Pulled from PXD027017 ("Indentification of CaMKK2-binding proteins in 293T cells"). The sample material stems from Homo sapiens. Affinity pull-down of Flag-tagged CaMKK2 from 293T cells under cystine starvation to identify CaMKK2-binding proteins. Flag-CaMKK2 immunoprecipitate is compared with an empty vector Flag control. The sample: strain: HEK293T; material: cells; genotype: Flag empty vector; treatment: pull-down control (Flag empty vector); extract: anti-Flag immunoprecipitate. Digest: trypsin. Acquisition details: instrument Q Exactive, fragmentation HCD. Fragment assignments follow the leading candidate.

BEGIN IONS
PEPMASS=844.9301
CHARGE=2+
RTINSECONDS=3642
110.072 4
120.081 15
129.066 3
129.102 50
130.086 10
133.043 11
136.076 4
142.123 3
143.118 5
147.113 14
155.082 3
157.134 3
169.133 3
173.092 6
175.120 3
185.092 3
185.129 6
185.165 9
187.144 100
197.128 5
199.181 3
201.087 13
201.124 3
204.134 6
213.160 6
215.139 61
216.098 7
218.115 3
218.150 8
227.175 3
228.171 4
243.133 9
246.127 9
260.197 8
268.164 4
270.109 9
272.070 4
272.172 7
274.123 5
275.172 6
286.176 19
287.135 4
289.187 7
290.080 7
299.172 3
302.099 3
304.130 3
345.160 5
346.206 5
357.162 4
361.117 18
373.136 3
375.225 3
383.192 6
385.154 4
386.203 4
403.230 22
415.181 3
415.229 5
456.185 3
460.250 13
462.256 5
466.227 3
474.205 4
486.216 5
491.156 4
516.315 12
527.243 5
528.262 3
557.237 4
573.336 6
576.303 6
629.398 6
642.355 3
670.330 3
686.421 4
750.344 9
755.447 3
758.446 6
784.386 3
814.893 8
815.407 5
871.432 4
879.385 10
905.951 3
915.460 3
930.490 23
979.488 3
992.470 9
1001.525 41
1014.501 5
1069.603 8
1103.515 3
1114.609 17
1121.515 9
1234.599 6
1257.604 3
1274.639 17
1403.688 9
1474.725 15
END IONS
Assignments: 187.144 = a2; 215.139 = b2; 129.102 = y1-H2O; 1001.525 = y9; 930.490 = y8; 403.230 = y4; 286.176 = b3; 361.117 = int(AEC[Carbamidomethyl]); 1114.609 = y10; 1274.639 = y11; 1474.725 = y13; 147.113 = y1; 201.087 = int(AE); 516.315 = y5; 133.043 = Imm-C(cam); 130.086 = y1-NH3; 1403.688 = y12; 243.133 = int(EL); 246.127 = int(C[Carbamidomethyl]L-CO); 218.150 = y2; 289.187 = y3; 290.080 = int(EC[Carbamidomethyl]); 173.092 = int(AE-CO); 758.446 = y7; 629.398 = y6; 185.129 = int(IA); 486.216 = int(LAD[Carbamidomethyl]E); 274.123 = int(C[Carbamidomethyl]L); 345.160 = int(C[Carbamidomethyl]LA); 197.128 = b2-H2O; 474.205 = int(IAEC[Carbamidomethyl]); 272.070 = int(EC[Carbamidomethyl]-H2O); 268.164 = b3-H2O; 386.203 = y4-NH3; 557.237 = b5-H2O; 157.134 = int(IA-CO); 373.136 = int(AD[Carbamidomethyl]E); 302.099 = int(D[Carbamidomethyl]E); 1257.604 = y11-NH3; 415.181 = int(D[Carbamidomethyl]EL); 199.181 = int(LI-CO); 227.175 = int(LI); 201.124 = y2-NH3; 299.172 = int(INA)
Possible peptides:
1. TIAEC[Carbamidomethyl]LAD[Carbamidomethyl]ELINAAK	fairly confident
Bond coverage: 13 of 14 | Organism: Homo sapiens | Measured neutral mass: 1687.846 Da